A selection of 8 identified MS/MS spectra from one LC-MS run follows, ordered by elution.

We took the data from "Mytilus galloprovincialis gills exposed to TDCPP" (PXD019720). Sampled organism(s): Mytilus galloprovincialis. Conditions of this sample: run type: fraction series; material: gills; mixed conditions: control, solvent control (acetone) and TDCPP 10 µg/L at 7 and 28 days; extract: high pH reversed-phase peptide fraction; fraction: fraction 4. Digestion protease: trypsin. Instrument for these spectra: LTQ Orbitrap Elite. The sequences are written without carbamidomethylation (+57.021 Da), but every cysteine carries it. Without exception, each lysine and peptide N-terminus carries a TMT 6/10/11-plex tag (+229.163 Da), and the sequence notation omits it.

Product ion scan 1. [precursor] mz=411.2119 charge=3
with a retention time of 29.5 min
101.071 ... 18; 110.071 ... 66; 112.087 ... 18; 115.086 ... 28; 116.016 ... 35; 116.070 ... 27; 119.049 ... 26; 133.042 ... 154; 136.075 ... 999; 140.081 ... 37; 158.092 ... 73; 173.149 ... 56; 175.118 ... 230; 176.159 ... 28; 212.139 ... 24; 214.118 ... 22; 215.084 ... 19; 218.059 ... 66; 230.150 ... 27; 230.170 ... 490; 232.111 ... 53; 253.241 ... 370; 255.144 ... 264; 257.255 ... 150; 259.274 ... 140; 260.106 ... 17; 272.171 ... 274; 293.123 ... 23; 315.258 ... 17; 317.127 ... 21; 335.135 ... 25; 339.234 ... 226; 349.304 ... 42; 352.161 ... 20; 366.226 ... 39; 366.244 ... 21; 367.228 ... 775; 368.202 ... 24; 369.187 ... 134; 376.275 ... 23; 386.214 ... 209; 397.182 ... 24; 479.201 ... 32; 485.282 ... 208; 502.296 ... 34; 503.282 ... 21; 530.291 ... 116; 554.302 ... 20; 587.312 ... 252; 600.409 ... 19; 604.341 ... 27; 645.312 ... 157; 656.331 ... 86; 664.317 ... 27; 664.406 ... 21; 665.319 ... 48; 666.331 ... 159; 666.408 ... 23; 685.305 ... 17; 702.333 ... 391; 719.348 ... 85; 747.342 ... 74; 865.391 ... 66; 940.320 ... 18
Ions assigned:
y1: 175.118
y2: 272.171
y3: 386.214
y4: 485.282
y5: 645.312
y6: 702.333
y7: 865.391
b1: 367.228
b2: 530.291
b3: 587.312
b4: 747.342
y1-NH3: 158.092
y2-NH3: 255.144
y3-H2O: 368.202
y3-NH3: 369.187
y6-NH3: 685.305
a1: 339.234
a2: 502.296
a4: 719.348
int(VN): 214.118
int(GC): 218.059
int(CV-CO): 232.111
int(CV): 260.106
int(GCV): 317.127
immonium H: 110.071
immonium R-NH3: 112.087
immonium C(cam): 133.042
immonium Y: 136.075
intact tag: 230.170
Match: HYGCVNPR
How sure: 99%
Lower-ranked matches: none
Chemical formula: C50[13C]4H83N16[15N]O14S
Intensity explained: 76%
Protein: Uncharacterized protein (MGAL_10B061575, A0A8B6EA84)
Location: 170-177
Order not fixed by the main ion series: none

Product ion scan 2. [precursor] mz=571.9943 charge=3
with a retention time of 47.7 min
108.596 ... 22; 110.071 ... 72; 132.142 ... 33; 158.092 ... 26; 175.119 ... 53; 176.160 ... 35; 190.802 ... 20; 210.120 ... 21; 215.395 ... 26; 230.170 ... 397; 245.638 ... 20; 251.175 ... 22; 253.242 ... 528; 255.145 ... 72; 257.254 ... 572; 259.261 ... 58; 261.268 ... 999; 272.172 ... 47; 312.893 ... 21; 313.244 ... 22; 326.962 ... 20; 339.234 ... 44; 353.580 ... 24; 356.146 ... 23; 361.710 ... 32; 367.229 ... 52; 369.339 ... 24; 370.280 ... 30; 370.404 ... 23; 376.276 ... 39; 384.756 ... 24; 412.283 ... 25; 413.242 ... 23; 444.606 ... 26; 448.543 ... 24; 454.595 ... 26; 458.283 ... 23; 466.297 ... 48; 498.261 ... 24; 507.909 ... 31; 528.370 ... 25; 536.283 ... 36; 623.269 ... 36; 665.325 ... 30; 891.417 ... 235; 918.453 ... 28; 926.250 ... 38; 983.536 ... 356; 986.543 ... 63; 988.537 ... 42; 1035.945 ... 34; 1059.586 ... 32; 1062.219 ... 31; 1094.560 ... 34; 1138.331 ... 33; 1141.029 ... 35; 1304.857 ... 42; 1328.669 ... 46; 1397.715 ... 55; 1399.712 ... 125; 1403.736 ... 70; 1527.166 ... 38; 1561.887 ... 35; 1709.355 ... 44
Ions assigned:
y1: 175.119
y2: 272.172
y4: 536.283
y5: 665.325
y7: 891.417
b1: 367.229
b2: 466.297
b3^2: 412.283
y1-NH3: 158.092
y2-NH3: 255.145
a1: 339.234
immonium H: 110.071
intact tag: 230.170
Match: HVKPEEYTPR
How sure: 90%
Lower-ranked matches: none
Chemical formula: C72[13C]8H126N18[15N]2O21
Intensity explained: 22%
Protein: Actin-modulator (MGAL_10B002664, A0A8B6D0L8)
Location: 158-167
Order not fixed by the main ion series: P4-E5, Y7-T8

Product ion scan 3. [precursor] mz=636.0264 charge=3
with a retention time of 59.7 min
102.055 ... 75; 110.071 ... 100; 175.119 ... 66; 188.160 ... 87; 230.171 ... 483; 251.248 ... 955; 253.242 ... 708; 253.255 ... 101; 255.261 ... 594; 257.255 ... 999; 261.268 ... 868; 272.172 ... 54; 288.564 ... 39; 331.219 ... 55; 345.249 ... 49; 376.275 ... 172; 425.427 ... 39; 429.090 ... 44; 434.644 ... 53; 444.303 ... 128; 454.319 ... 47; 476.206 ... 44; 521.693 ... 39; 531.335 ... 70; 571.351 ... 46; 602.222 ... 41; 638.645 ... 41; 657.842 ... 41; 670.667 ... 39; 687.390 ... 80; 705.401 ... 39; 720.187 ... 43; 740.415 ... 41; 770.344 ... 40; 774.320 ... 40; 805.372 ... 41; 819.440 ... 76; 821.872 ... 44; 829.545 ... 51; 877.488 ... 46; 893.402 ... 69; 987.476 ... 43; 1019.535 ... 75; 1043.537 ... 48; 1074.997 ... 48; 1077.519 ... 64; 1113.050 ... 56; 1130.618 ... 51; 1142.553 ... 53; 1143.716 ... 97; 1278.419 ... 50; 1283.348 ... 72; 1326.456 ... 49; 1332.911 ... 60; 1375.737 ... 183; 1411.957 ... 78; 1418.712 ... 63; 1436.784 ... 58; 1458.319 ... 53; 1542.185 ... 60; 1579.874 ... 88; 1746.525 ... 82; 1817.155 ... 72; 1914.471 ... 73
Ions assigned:
y1: 175.119
y2: 272.172
y5: 829.545
y10: 1375.737
b1: 331.219
b3: 531.335
b5: 705.401
b6: 819.440
b8: 1077.519
b5-H2O: 687.390
immonium E: 102.055
intact tag: 230.171
Match: TTVSSNEEVTKPR
How sure: 90%
Lower-ranked matches: none
Chemical formula: C75[13C]8H142N20[15N]2O28
Intensity explained: 16%
Protein: Homeobox domain-containing protein (MGAL_10B049468, A0A8B6GNB2)
Location: 1738-1750
Order not fixed by the main ion series: T2-V3, V9-K11

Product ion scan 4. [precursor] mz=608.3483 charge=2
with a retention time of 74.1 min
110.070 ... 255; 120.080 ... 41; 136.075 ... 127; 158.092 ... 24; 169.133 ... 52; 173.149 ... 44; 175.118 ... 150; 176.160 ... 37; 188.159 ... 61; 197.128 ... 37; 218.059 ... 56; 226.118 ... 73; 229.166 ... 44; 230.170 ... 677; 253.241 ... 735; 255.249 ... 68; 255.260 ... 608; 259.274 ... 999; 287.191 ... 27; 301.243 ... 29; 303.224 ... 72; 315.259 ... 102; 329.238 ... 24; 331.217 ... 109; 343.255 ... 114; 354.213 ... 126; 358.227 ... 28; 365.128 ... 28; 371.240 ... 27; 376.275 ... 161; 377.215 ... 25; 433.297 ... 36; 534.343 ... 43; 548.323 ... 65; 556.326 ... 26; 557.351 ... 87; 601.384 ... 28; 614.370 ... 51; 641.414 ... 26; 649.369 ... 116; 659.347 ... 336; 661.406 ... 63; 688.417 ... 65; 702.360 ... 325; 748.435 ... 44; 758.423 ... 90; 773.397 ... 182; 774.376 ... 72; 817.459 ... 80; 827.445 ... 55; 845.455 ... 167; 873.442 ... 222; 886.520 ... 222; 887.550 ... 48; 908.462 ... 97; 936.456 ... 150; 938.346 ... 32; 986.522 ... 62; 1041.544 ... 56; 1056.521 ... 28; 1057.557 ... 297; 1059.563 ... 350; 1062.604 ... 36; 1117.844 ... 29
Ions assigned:
y1: 175.118
y3: 371.240
y7: 659.347
y8: 774.376
y9: 873.442
b1: 343.255
b3: 557.351
b4: 614.370
b6: 758.423
b7: 845.455
y1-NH3: 158.092
y3-NH3: 354.213
b7-H2O: 827.445
a1: 315.259
a7: 817.459
intact tag: 230.170
Match: IVDGSGSPVR
How sure: 99%
Lower-ranked matches: none
Chemical formula: C49[13C]4H91N14[15N]O17
Intensity explained: 28%
Protein: Kynurenine formamidase (MGAL_10B070490, A0A8B6BMT2)
Location: 241-250
Order not fixed by the main ion series: S5-G6, P8-V9

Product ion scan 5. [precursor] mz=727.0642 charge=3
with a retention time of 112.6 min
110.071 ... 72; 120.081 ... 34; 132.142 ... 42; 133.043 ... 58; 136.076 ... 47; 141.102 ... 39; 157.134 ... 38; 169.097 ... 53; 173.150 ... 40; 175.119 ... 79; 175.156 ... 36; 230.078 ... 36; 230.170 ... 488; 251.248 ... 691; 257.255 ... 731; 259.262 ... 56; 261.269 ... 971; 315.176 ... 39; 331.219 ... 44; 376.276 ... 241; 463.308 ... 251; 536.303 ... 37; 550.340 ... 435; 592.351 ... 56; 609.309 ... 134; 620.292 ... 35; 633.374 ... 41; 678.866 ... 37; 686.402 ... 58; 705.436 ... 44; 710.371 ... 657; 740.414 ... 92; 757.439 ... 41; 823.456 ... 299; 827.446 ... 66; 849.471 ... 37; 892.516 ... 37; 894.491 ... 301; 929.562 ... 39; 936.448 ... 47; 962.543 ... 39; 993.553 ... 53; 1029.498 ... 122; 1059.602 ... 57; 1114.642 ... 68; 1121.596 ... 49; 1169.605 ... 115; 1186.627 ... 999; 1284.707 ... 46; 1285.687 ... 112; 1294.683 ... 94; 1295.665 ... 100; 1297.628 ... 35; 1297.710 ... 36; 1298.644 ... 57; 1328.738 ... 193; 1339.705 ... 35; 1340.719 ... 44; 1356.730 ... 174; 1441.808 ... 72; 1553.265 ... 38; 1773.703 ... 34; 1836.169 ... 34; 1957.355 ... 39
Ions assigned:
y1: 376.276
y2: 463.308
y3: 550.340
y4: 710.371
y5: 823.456
y6: 894.491
y7: 993.553
b4: 757.439
b7^2: 536.303
b8: 1186.627
b9: 1285.687
b10: 1356.730
b10^2: 678.866
b4-NH3: 740.414
b5-NH3: 827.446
b8-NH3: 1169.605
b10-NH3: 1339.705
a1: 331.219
a10: 1328.738
int(ND): 230.078
immonium C(cam): 133.043
intact tag: 230.170
b10-NH3 13C: 1340.719
Match: ERLESLNDVALCSSK
How sure: 98%
Lower-ranked matches: none
Chemical formula: C86[13C]8H161N23[15N]2O31S
Intensity explained: 52%
Protein: Stalled ribosome sensor GCN1-like N-terminal domain-containing protein (MGAL_10B058950, A0A8B6DES8)
Location: 27-41
Order not fixed by the main ion series: E1-E4, S5-N7

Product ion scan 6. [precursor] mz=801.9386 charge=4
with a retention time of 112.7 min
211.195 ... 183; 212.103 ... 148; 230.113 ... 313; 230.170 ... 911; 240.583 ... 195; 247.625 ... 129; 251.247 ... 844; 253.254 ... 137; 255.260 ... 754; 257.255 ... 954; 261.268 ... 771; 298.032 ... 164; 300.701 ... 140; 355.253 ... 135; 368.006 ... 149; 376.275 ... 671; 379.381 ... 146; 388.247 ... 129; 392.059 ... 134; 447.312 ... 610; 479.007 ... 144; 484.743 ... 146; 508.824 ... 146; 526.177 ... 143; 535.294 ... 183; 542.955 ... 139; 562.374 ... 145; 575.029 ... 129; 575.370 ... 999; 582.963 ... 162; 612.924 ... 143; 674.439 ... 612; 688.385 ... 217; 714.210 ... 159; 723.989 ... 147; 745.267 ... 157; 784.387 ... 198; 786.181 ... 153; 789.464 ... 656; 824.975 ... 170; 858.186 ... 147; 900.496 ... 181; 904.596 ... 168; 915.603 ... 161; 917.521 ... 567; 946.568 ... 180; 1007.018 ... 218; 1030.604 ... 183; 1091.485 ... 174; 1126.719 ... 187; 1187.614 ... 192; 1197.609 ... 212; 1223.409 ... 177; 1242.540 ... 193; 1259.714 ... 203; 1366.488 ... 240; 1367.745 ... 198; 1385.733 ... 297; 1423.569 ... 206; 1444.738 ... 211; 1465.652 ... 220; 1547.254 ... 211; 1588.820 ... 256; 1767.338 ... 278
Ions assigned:
y1: 376.275
y2: 447.312
y3: 575.370
y4: 674.439
y5: 789.464
y6: 917.521
y7: 1030.604
b4: 915.603
b5^2: 508.824
y6-NH3: 900.496
intact tag: 230.170
Match: KSIQTENDLDNTQTQLQDVQAK
How sure: 90%
Lower-ranked matches: none
Chemical formula: C127[13C]12H233N34[15N]3O48
Intensity explained: 32%
Order not fixed by the main ion series: K1-Q4, E6-Q15

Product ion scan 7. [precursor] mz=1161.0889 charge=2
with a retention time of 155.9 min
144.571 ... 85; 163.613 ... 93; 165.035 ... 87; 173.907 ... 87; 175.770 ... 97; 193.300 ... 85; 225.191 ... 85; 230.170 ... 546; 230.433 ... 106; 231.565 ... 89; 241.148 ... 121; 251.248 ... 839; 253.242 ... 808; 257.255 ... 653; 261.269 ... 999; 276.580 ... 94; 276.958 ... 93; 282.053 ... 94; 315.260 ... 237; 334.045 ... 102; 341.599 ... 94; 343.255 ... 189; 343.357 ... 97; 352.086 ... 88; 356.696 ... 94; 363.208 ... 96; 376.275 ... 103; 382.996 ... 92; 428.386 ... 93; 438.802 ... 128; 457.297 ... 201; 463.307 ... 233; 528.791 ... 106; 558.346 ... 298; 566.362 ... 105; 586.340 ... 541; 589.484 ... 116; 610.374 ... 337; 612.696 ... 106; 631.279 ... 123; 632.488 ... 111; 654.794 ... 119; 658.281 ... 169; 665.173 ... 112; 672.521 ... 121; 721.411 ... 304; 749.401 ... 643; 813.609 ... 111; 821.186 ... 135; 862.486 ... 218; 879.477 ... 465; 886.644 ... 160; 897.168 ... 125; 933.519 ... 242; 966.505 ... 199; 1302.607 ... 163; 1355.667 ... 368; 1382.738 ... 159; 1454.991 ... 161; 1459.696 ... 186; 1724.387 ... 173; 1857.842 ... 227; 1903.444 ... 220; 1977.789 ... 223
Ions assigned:
y1: 376.275
y2: 463.307
y3: 610.374
y6: 879.477
y7: 966.505
y12: 1459.696
b1: 343.255
b2: 457.297
b3: 586.340
b4: 749.401
b5: 862.486
b6: 933.519
b10: 1355.667
a1: 315.260
a3: 558.346
a4: 721.411
intact tag: 230.170
Match: INEYIAGSYDSPGDFSK
How sure: 99%
Lower-ranked matches: none
Chemical formula: C99[13C]8H159N21[15N]2O34
Intensity explained: 39%
Protein: Glucose-6-phosphate 1-dehydrogenase (MGAL_10B052569, A0A8B6F4F8)
Location: 138-154
Order not fixed by the main ion series: G7-D10, P12-D14

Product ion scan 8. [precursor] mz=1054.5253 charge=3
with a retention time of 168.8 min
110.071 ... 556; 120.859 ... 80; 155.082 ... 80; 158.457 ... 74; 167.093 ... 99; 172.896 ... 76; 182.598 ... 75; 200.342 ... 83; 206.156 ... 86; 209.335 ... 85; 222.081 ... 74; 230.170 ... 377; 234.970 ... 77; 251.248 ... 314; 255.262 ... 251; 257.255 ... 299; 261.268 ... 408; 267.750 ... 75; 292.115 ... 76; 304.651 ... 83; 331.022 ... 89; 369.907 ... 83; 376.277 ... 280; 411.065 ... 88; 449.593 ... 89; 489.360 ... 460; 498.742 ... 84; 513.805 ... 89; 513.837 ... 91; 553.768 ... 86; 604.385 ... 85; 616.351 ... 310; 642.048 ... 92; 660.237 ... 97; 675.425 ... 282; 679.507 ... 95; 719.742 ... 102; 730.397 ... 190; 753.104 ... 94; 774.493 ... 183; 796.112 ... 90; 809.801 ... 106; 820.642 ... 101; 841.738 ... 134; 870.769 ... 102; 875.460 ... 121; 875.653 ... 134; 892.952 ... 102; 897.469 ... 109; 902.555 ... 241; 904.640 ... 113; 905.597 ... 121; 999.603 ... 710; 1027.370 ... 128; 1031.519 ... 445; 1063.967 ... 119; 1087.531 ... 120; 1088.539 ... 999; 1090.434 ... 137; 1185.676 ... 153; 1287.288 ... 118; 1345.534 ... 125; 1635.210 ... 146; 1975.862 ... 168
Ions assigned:
y1: 376.277
y2: 489.360
y3: 604.385
y4: 675.425
y5: 774.493
y7: 902.555
y8: 999.603
y9: 1185.676
b4: 616.351
b5: 730.397
b8: 1031.519
b9: 1088.539
int(PG): 155.082
immonium H: 110.071
intact tag: 230.170
Match: VATDNETAGHYMNDLDWPGAVADIK
How sure: 99%
Lower-ranked matches: none
Chemical formula: C133[13C]8H215N33[15N]2O45S
Intensity explained: 48%
Protein: Dienelactone hydrolase domain-containing protein (MGAL_10B081397, A0A8B6H4D2)
Location: 340-364
Order not fixed by the main ion series: V1-D4, E6-A8, H10-D16, G19-A20